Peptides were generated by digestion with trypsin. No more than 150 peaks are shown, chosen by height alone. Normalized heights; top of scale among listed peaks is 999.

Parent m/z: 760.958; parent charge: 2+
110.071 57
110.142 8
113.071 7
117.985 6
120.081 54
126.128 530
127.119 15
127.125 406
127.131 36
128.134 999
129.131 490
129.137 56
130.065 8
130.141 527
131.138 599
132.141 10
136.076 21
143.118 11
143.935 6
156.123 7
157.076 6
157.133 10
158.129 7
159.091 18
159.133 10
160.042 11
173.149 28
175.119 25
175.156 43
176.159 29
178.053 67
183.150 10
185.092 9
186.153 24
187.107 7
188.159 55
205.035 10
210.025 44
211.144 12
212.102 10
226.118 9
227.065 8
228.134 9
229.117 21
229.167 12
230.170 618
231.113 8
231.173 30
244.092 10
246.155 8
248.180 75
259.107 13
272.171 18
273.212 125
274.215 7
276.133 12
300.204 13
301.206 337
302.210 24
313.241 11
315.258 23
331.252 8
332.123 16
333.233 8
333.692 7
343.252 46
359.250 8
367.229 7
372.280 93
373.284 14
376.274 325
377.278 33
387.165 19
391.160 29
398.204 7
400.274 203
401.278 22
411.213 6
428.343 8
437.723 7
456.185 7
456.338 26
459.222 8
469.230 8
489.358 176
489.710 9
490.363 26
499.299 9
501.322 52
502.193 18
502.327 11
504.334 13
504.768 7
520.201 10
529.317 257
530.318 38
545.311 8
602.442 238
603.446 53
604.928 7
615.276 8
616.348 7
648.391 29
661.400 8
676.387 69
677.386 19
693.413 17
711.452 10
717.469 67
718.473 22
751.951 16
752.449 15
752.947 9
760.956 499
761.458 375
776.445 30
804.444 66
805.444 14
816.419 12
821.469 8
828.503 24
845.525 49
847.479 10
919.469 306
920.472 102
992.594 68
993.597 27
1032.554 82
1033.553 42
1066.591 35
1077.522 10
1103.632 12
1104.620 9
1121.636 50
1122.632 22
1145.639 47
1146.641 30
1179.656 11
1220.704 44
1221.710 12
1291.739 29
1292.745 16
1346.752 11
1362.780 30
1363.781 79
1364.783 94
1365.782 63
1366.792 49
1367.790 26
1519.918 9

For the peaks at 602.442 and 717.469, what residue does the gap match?
Gap of 115.027 observed, consistent with residue mass 115.027 for aspartate (D).

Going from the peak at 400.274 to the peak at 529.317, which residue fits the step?
The gap is 129.043, which matches glutamate (E), residue mass 129.043.

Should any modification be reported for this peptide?
Yes, namely a TMT 6/10/11-plex tag on the N-terminus and a TMT 6/10/11-plex tag on K9.

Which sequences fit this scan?
#1 [TMT6plex]-AVEFQDILK[TMT6plex]	0.99

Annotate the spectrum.
120.08: immonium F, 126.13: reporter ion, 127.12: reporter ion, 127.13: reporter ion, 127.13: reporter ion, 128.13: reporter ion, 129.13: reporter ion, 129.14: reporter ion, 130.14: reporter ion, 131.14: reporter ion, 132.14: reporter ion isotope, 229.12: int. VE, 230.17: whole tag, 231.17: whole tag isotope, 244.09: int. QD, 273.21: a1, 274.22: a1 isotope, 276.13: int. FQ, 301.21: b1, 302.21: b1 isotope, 359.25: y1-NH3, 372.28: a2, 373.28: a2 isotope, 376.27: y1, 377.28: y1 isotope, 391.16: int. FQD, 400.27: b2, 401.28: b2 isotope, 489.36: y2, 490.36: y2 isotope, 501.32: a3, 502.33: a3 isotope, 520.20: int. EFQD, 529.32: b3, 530.32: b3 isotope, 602.44: y3, 603.45: y3 isotope, 648.39: a4, 676.39: b4, 677.39: b4 isotope, 717.47: y4, 718.47: y4 isotope, 751.95: prec-H2O++, 752.45: prec-H2O++ isotope, 752.95: prec-H2O++ 2nd isotope, 760.96: prec++, 761.46: prec++ isotope, 776.45: a5, 804.44: b5, 805.44: b5 isotope, 828.50: y5-NH3, 845.53: y5, 919.47: b6, 920.47: b6 isotope, 992.59: y6, 993.60: y6 isotope, 1032.55: b7, 1033.55: b7 isotope, 1103.63: y7-H2O, 1104.62: y7-NH3, 1121.64: y7, 1122.63: y7 isotope, 1145.64: b8, 1146.64: b8 isotope, 1220.70: y8, 1221.71: y8 isotope

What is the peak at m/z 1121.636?
At m/z 1121.636: y7, corresponding to the last 7 residues (EFQDILK), charge 1+.

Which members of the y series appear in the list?
y1, y2, y3, y4, y5, y6, y7 and y8.

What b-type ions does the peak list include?
b1, b2, b3, b4, b5, b6, b7 and b8.

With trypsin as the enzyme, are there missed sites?
It has none.